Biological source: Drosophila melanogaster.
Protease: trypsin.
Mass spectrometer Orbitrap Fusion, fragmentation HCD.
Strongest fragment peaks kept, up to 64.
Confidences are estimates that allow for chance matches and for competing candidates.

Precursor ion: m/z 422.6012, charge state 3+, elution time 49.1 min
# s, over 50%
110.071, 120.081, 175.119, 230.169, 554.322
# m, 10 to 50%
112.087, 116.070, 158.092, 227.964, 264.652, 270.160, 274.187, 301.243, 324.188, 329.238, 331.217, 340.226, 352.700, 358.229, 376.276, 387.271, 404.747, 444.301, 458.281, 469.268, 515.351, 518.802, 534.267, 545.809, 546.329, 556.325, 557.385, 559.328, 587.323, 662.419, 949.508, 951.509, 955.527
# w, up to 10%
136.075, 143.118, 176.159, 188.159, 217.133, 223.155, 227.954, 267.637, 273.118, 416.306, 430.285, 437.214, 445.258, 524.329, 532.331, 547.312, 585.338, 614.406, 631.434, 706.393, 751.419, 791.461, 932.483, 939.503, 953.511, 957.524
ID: [+229.1629]-TLIGQHIVR (confidence 0.99)
Modifications: a TMT 6/10/11-plex tag on the N-terminus; Theoretical neutral mass: 1264.7818 Da; Observed mass: 1264.782 Da; Stretches of unproven order: none
Matched peaks:
ion	m/z
y1	175.119
tag ion	230.169
Imm-H	110.071
b2	444.301
y3	387.271
y1-NH3	158.092
b1	331.217
Imm-R-NH3	112.087
b3	557.385
y2	274.187
y4	524.329
b4	614.406
a2	416.306